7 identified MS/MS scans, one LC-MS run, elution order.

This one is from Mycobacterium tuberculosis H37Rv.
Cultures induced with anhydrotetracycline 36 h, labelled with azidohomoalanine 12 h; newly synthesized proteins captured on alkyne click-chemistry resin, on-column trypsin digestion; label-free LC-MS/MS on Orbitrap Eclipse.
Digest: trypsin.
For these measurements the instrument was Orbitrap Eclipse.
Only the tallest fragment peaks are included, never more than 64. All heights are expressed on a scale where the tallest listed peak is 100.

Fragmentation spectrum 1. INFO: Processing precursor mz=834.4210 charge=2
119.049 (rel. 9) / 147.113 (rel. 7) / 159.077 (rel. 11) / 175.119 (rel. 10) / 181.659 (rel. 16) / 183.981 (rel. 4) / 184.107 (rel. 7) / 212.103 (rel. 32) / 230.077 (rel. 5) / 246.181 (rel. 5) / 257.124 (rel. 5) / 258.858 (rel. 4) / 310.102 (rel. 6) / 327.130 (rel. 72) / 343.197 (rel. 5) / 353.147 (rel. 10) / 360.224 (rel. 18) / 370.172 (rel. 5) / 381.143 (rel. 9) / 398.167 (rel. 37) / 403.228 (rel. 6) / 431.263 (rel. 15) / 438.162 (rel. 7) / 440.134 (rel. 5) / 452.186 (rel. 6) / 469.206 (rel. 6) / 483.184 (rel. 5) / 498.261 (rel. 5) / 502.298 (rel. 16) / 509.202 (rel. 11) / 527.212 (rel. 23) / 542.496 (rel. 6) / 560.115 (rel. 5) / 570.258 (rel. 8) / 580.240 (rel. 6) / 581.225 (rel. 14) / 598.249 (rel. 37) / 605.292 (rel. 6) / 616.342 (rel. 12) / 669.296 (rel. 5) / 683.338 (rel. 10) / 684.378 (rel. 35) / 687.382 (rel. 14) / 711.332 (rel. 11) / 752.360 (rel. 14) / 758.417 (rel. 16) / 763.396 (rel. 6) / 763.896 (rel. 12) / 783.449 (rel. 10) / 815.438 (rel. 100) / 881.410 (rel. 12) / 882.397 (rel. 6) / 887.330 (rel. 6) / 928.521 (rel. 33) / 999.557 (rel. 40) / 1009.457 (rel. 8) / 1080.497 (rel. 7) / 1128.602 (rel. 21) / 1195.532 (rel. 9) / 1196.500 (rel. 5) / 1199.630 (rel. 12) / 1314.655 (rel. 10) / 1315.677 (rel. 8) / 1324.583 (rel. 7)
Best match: AAPNDAEAIGAANAANVK (confidence 99%)
Interpreted peaks:
119.049 (rel. 9) <unassigned> / 147.113 (rel. 7) <y1> / 159.077 (rel. 11) <unassigned> / 175.119 (rel. 10) <unassigned> / 181.659 (rel. 16) <unassigned> / 183.981 (rel. 4) <unassigned> / 184.107 (rel. 7) <unassigned> / 212.103 (rel. 32) <unassigned> / 230.077 (rel. 5) <unassigned> / 246.181 (rel. 5) <y2> / 257.124 (rel. 5) <int AAN> / 258.858 (rel. 4) <unassigned> / 310.102 (rel. 6) <unassigned> / 327.130 (rel. 72) <int PND> / 343.197 (rel. 5) <y3-17> / 353.147 (rel. 10) <unassigned> / 360.224 (rel. 18) <y3> / 370.172 (rel. 5) <unassigned> / 381.143 (rel. 9) <unassigned> / 398.167 (rel. 37) <int APND> / 403.228 (rel. 6) <unassigned> / 431.263 (rel. 15) <y4> / 438.162 (rel. 7) <unassigned> / 440.134 (rel. 5) <unassigned> / 452.186 (rel. 6) <unassigned> / 469.206 (rel. 6) <b5> / 483.184 (rel. 5) <unassigned> / 498.261 (rel. 5) <unassigned> / 502.298 (rel. 16) <y5> / 509.202 (rel. 11) <unassigned> / 527.212 (rel. 23) <int PNDAE> / 542.496 (rel. 6) <unassigned> / 560.115 (rel. 5) <unassigned> / 570.258 (rel. 8) <unassigned> / 580.240 (rel. 6) <unassigned> / 581.225 (rel. 14) <unassigned> / 598.249 (rel. 37) <int PNDAEA> / 605.292 (rel. 6) <unassigned> / 616.342 (rel. 12) <y6> / 669.296 (rel. 5) <unassigned> / 683.338 (rel. 10) <unassigned> / 684.378 (rel. 35) <unassigned> / 687.382 (rel. 14) <y7> / 711.332 (rel. 11) <unassigned> / 752.360 (rel. 14) <unassigned> / 758.417 (rel. 16) <y8> / 763.396 (rel. 6) <unassigned> / 763.896 (rel. 12) <unassigned> / 783.449 (rel. 10) <unassigned> / 815.438 (rel. 100) <y9> / 881.410 (rel. 12) <unassigned> / 882.397 (rel. 6) <unassigned> / 887.330 (rel. 6) <unassigned> / 928.521 (rel. 33) <y10> / 999.557 (rel. 40) <y11> / 1009.457 (rel. 8) <unassigned> / 1080.497 (rel. 7) <unassigned> / 1128.602 (rel. 21) <y12> / 1195.532 (rel. 9) <unassigned> / 1196.500 (rel. 5) <unassigned> / 1199.630 (rel. 12) <y13> / 1314.655 (rel. 10) <y14> / 1315.677 (rel. 8) <unassigned> / 1324.583 (rel. 7) <unassigned>

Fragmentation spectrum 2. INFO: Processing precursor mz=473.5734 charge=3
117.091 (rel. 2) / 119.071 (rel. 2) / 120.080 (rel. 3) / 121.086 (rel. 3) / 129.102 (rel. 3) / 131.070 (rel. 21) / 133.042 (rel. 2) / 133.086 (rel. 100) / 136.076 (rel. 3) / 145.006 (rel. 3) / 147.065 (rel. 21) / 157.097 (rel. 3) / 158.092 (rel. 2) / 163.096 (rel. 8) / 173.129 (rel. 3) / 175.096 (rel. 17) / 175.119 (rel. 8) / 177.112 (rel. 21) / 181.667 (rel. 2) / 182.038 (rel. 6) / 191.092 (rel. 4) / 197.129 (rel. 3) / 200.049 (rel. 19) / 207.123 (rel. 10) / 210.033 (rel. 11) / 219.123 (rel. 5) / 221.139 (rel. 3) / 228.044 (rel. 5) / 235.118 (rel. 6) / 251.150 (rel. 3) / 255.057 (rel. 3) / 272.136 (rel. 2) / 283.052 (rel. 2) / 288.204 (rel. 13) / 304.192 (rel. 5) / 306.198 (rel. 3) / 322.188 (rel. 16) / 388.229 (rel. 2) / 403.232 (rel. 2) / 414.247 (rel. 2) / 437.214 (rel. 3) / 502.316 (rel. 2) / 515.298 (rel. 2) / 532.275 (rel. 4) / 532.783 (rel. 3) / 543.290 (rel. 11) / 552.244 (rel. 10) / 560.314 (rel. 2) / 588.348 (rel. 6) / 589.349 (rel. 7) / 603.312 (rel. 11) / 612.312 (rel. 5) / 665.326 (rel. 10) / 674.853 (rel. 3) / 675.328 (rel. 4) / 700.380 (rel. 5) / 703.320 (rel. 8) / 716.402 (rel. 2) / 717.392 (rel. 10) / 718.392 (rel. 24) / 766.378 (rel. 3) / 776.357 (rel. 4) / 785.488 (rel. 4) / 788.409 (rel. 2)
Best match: RVTGEC(cam)LAEDLR (confidence 90%)
Interpreted peaks:
117.091 (rel. 2) <unassigned> / 119.071 (rel. 2) <unassigned> / 120.080 (rel. 3) <b2-17(2+)> / 121.086 (rel. 3) <unassigned> / 129.102 (rel. 3) <unassigned> / 131.070 (rel. 21) <unassigned> / 133.042 (rel. 2) <immonium C(cam)> / 133.086 (rel. 100) <unassigned> / 136.076 (rel. 3) <unassigned> / 145.006 (rel. 3) <unassigned> / 147.065 (rel. 21) <unassigned> / 157.097 (rel. 3) <unassigned> / 158.092 (rel. 2) <y1-17> / 163.096 (rel. 8) <unassigned> / 173.129 (rel. 3) <unassigned> / 175.096 (rel. 17) <unassigned> / 175.119 (rel. 8) <y1> / 177.112 (rel. 21) <unassigned> / 181.667 (rel. 2) <unassigned> / 182.038 (rel. 6) <unassigned> / 191.092 (rel. 4) <unassigned> / 197.129 (rel. 3) <unassigned> / 200.049 (rel. 19) <unassigned> / 207.123 (rel. 10) <unassigned> / 210.033 (rel. 11) <unassigned> / 219.123 (rel. 5) <unassigned> / 221.139 (rel. 3) <unassigned> / 228.044 (rel. 5) <unassigned> / 235.118 (rel. 6) <unassigned> / 251.150 (rel. 3) <unassigned> / 255.057 (rel. 3) <unassigned> / 272.136 (rel. 2) <unassigned> / 283.052 (rel. 2) <unassigned> / 288.204 (rel. 13) <y2> / 304.192 (rel. 5) <unassigned> / 306.198 (rel. 3) <unassigned> / 322.188 (rel. 16) <unassigned> / 388.229 (rel. 2) <unassigned> / 403.232 (rel. 2) <y3> / 414.247 (rel. 2) <b4> / 437.214 (rel. 3) <unassigned> / 502.316 (rel. 2) <unassigned> / 515.298 (rel. 2) <a5> / 532.275 (rel. 4) <y4> / 532.783 (rel. 3) <unassigned> / 543.290 (rel. 11) <b5> / 552.244 (rel. 10) <unassigned> / 560.314 (rel. 2) <unassigned> / 588.348 (rel. 6) <unassigned> / 589.349 (rel. 7) <unassigned> / 603.312 (rel. 11) <y5> / 612.312 (rel. 5) <unassigned> / 665.326 (rel. 10) <unassigned> / 674.853 (rel. 3) <unassigned> / 675.328 (rel. 4) <a6> / 700.380 (rel. 5) <unassigned> / 703.320 (rel. 8) <b6> / 716.402 (rel. 2) <y6> / 717.392 (rel. 10) <unassigned> / 718.392 (rel. 24) <unassigned> / 766.378 (rel. 3) <unassigned> / 776.357 (rel. 4) <unassigned> / 785.488 (rel. 4) <unassigned> / 788.409 (rel. 2) <unassigned>

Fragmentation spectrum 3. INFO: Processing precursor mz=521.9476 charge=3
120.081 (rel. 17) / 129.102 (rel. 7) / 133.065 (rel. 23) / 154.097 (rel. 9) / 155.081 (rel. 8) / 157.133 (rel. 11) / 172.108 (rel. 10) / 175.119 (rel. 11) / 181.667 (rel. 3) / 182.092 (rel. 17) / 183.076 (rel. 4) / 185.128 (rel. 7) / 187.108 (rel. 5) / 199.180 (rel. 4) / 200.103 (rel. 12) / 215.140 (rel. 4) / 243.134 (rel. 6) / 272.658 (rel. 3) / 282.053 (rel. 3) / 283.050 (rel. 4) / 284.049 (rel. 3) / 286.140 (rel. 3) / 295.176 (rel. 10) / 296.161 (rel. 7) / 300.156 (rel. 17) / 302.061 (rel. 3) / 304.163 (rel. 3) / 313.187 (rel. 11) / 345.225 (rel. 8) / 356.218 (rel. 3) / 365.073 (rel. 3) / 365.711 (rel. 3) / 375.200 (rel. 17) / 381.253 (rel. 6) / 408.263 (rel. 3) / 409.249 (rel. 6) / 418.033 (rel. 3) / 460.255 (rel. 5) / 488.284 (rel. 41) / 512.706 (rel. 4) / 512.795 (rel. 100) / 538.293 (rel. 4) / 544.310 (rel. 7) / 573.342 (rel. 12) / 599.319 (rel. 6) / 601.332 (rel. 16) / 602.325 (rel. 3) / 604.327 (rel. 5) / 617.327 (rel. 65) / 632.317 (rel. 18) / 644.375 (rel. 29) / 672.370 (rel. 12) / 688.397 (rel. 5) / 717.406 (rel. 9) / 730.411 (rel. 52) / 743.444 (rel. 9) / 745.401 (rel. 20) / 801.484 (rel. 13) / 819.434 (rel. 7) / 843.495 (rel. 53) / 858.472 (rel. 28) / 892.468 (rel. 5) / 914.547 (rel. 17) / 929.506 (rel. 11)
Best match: RPSGSFIFAGPSGVGK (confidence 90%)
Interpreted peaks:
120.081 (rel. 17) <immonium F> / 129.102 (rel. 7) <y1-18> / 133.065 (rel. 23) <unassigned> / 154.097 (rel. 9) <unassigned> / 155.081 (rel. 8) <unassigned> / 157.133 (rel. 11) <unassigned> / 172.108 (rel. 10) <unassigned> / 175.119 (rel. 11) <unassigned> / 181.667 (rel. 3) <unassigned> / 182.092 (rel. 17) <unassigned> / 183.076 (rel. 4) <unassigned> / 185.128 (rel. 7) <unassigned> / 187.108 (rel. 5) <y2-17> / 199.180 (rel. 4) <unassigned> / 200.103 (rel. 12) <unassigned> / 215.140 (rel. 4) <unassigned> / 243.134 (rel. 6) <unassigned> / 272.658 (rel. 3) <y6(2+)> / 282.053 (rel. 3) <unassigned> / 283.050 (rel. 4) <unassigned> / 284.049 (rel. 3) <unassigned> / 286.140 (rel. 3) <unassigned> / 295.176 (rel. 10) <unassigned> / 296.161 (rel. 7) <unassigned> / 300.156 (rel. 17) <unassigned> / 302.061 (rel. 3) <unassigned> / 304.163 (rel. 3) <unassigned> / 313.187 (rel. 11) <unassigned> / 345.225 (rel. 8) <unassigned> / 356.218 (rel. 3) <unassigned> / 365.073 (rel. 3) <unassigned> / 365.711 (rel. 3) <unassigned> / 375.200 (rel. 17) <unassigned> / 381.253 (rel. 6) <unassigned> / 408.263 (rel. 3) <unassigned> / 409.249 (rel. 6) <unassigned> / 418.033 (rel. 3) <unassigned> / 460.255 (rel. 5) <unassigned> / 488.284 (rel. 41) <unassigned> / 512.706 (rel. 4) <unassigned> / 512.795 (rel. 100) <unassigned> / 538.293 (rel. 4) <unassigned> / 544.310 (rel. 7) <y6> / 573.342 (rel. 12) <unassigned> / 599.319 (rel. 6) <unassigned> / 601.332 (rel. 16) <y7> / 602.325 (rel. 3) <unassigned> / 604.327 (rel. 5) <unassigned> / 617.327 (rel. 65) <unassigned> / 632.317 (rel. 18) <b6> / 644.375 (rel. 29) <unassigned> / 672.370 (rel. 12) <y8> / 688.397 (rel. 5) <unassigned> / 717.406 (rel. 9) <a7> / 730.411 (rel. 52) <unassigned> / 743.444 (rel. 9) <unassigned> / 745.401 (rel. 20) <b7> / 801.484 (rel. 13) <unassigned> / 819.434 (rel. 7) <y9> / 843.495 (rel. 53) <unassigned> / 858.472 (rel. 28) <unassigned> / 892.468 (rel. 5) <b8> / 914.547 (rel. 17) <unassigned> / 929.506 (rel. 11) <unassigned>
Probable co-eluting peptide: LADVALDIGR (2+, m/z 521.80): y1 175.119, b2 185.128, b3 300.156, y3 345.225, y4 460.255, y6 644.375, y7 743.444, y8 858.472, y9 929.506

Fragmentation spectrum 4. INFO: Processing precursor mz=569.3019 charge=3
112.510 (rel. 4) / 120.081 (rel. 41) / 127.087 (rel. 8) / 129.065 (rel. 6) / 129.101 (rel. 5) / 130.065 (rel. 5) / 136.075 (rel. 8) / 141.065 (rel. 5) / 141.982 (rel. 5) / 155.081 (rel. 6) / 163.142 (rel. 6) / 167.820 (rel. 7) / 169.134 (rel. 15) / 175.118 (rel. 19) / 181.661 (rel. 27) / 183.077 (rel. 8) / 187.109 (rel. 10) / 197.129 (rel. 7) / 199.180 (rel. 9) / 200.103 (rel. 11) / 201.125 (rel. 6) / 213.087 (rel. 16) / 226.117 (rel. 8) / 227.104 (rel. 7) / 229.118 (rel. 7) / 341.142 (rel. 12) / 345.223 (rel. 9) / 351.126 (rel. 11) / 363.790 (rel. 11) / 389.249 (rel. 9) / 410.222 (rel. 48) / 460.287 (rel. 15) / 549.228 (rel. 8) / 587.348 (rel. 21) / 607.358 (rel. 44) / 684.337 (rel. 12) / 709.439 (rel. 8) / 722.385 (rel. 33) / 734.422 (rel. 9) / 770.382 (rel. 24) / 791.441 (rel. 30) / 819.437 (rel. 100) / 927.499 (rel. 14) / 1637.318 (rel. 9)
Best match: GPVTFAAGSVPDFALTR (confidence 90%)
Interpreted peaks:
112.510 (rel. 4) <unassigned> / 120.081 (rel. 41) <immonium F> / 127.087 (rel. 8) <a2> / 129.065 (rel. 6) <int AG> / 129.101 (rel. 5) <unassigned> / 130.065 (rel. 5) <unassigned> / 136.075 (rel. 8) <unassigned> / 141.065 (rel. 5) <unassigned> / 141.982 (rel. 5) <unassigned> / 155.081 (rel. 6) <b2> / 163.142 (rel. 6) <unassigned> / 167.820 (rel. 7) <unassigned> / 169.134 (rel. 15) <int PV-28> / 175.118 (rel. 19) <y1> / 181.661 (rel. 27) <unassigned> / 183.077 (rel. 8) <unassigned> / 187.109 (rel. 10) <int SV> / 197.129 (rel. 7) <int PV> / 199.180 (rel. 9) <unassigned> / 200.103 (rel. 11) <int AAG> / 201.125 (rel. 6) <int VT> / 213.087 (rel. 16) <int PD> / 226.117 (rel. 8) <unassigned> / 227.104 (rel. 7) <unassigned> / 229.118 (rel. 7) <unassigned> / 341.142 (rel. 12) <unassigned> / 345.223 (rel. 9) <unassigned> / 351.126 (rel. 11) <unassigned> / 363.790 (rel. 11) <unassigned> / 389.249 (rel. 9) <y3> / 410.222 (rel. 48) <y7(2+)> / 460.287 (rel. 15) <y4> / 549.228 (rel. 8) <unassigned> / 587.348 (rel. 21) <unassigned> / 607.358 (rel. 44) <y5> / 684.337 (rel. 12) <unassigned> / 709.439 (rel. 8) <unassigned> / 722.385 (rel. 33) <y6> / 734.422 (rel. 9) <unassigned> / 770.382 (rel. 24) <b9-18> / 791.441 (rel. 30) <unassigned> / 819.437 (rel. 100) <y7> / 927.499 (rel. 14) <unassigned> / 1637.318 (rel. 9) <unassigned>

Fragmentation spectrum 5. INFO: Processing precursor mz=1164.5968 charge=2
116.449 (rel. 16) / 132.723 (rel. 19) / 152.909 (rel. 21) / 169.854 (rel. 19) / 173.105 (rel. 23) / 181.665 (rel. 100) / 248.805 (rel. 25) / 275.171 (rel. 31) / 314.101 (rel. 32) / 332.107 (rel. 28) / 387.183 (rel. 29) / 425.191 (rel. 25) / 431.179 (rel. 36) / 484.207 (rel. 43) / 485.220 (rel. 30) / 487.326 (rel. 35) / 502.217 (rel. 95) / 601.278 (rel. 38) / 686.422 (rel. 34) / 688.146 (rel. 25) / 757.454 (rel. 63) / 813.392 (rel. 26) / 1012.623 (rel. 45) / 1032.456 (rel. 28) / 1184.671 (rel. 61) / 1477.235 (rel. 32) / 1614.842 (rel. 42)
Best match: DDTVAVIGC(cam)GGVGDAAIAGAALVGAK (confidence 90%)
Interpreted peaks:
116.449 (rel. 16) <unassigned> / 132.723 (rel. 19) <unassigned> / 152.909 (rel. 21) <unassigned> / 169.854 (rel. 19) <unassigned> / 173.105 (rel. 23) <unassigned> / 181.665 (rel. 100) <unassigned> / 248.805 (rel. 25) <unassigned> / 275.171 (rel. 31) <y3> / 314.101 (rel. 32) <b3-18> / 332.107 (rel. 28) <b3> / 387.183 (rel. 29) <unassigned> / 425.191 (rel. 25) <unassigned> / 431.179 (rel. 36) <b4> / 484.207 (rel. 43) <b5-18> / 485.220 (rel. 30) <unassigned> / 487.326 (rel. 35) <y5> / 502.217 (rel. 95) <b5> / 601.278 (rel. 38) <b6> / 686.422 (rel. 34) <y8> / 688.146 (rel. 25) <unassigned> / 757.454 (rel. 63) <y9> / 813.392 (rel. 26) <unassigned> / 1012.623 (rel. 45) <y12> / 1032.456 (rel. 28) <unassigned> / 1184.671 (rel. 61) <y14> / 1477.235 (rel. 32) <unassigned> / 1614.842 (rel. 42) <y19>

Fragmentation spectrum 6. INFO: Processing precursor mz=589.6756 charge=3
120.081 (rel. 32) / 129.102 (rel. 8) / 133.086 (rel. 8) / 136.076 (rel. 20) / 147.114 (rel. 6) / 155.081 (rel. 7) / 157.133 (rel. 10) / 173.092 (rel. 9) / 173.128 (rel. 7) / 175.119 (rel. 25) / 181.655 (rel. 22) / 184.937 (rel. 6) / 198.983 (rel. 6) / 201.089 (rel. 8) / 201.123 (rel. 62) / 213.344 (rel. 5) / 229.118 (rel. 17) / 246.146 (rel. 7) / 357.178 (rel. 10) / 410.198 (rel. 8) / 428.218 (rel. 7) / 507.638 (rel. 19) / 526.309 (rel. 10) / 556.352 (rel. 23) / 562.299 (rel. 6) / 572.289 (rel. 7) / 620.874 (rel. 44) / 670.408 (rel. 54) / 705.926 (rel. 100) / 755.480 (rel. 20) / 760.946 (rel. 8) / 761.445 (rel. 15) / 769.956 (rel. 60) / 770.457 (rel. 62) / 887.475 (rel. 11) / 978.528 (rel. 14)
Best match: DLQAVESLRPILSAVR (confidence 90%)
Interpreted peaks:
120.081 (rel. 32) <unassigned> / 129.102 (rel. 8) <unassigned> / 133.086 (rel. 8) <unassigned> / 136.076 (rel. 20) <unassigned> / 147.114 (rel. 6) <unassigned> / 155.081 (rel. 7) <unassigned> / 157.133 (rel. 10) <unassigned> / 173.092 (rel. 9) <unassigned> / 173.128 (rel. 7) <unassigned> / 175.119 (rel. 25) <y1> / 181.655 (rel. 22) <unassigned> / 184.937 (rel. 6) <unassigned> / 198.983 (rel. 6) <unassigned> / 201.089 (rel. 8) <unassigned> / 201.123 (rel. 62) <a2> / 213.344 (rel. 5) <unassigned> / 229.118 (rel. 17) <b2> / 246.146 (rel. 7) <unassigned> / 357.178 (rel. 10) <b3> / 410.198 (rel. 8) <unassigned> / 428.218 (rel. 7) <b4> / 507.638 (rel. 19) <unassigned> / 526.309 (rel. 10) <unassigned> / 556.352 (rel. 23) <y10(2+)> / 562.299 (rel. 6) <unassigned> / 572.289 (rel. 7) <unassigned> / 620.874 (rel. 44) <y11(2+)> / 670.408 (rel. 54) <y12(2+)> / 705.926 (rel. 100) <y13(2+)> / 755.480 (rel. 20) <y7> / 760.946 (rel. 8) <y14-18(2+)> / 761.445 (rel. 15) <y14-17(2+)> / 769.956 (rel. 60) <y14(2+)> / 770.457 (rel. 62) <y14(2+) iso1> / 887.475 (rel. 11) <unassigned> / 978.528 (rel. 14) <unassigned>

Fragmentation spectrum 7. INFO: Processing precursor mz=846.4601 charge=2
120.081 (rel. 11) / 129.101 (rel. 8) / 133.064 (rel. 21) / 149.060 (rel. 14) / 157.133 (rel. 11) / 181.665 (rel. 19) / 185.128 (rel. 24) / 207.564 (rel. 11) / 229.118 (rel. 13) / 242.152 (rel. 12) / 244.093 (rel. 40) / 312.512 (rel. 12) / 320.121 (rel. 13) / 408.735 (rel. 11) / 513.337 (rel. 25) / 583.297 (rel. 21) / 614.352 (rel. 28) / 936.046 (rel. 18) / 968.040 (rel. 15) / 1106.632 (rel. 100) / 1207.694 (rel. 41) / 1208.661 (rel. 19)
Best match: DQLQTPLTLVGGFFR (confidence 90%)
Interpreted peaks:
120.081 (rel. 11) <immonium F> / 129.101 (rel. 8) <unassigned> / 133.064 (rel. 21) <unassigned> / 149.060 (rel. 14) <unassigned> / 157.133 (rel. 11) <unassigned> / 181.665 (rel. 19) <unassigned> / 185.128 (rel. 24) <unassigned> / 207.564 (rel. 11) <unassigned> / 229.118 (rel. 13) <unassigned> / 242.152 (rel. 12) <int QL> / 244.093 (rel. 40) <b2> / 312.512 (rel. 12) <unassigned> / 320.121 (rel. 13) <unassigned> / 408.735 (rel. 11) <unassigned> / 513.337 (rel. 25) <unassigned> / 583.297 (rel. 21) <y5> / 614.352 (rel. 28) <unassigned> / 936.046 (rel. 18) <unassigned> / 968.040 (rel. 15) <unassigned> / 1106.632 (rel. 100) <y10> / 1207.694 (rel. 41) <y11> / 1208.661 (rel. 19) <unassigned>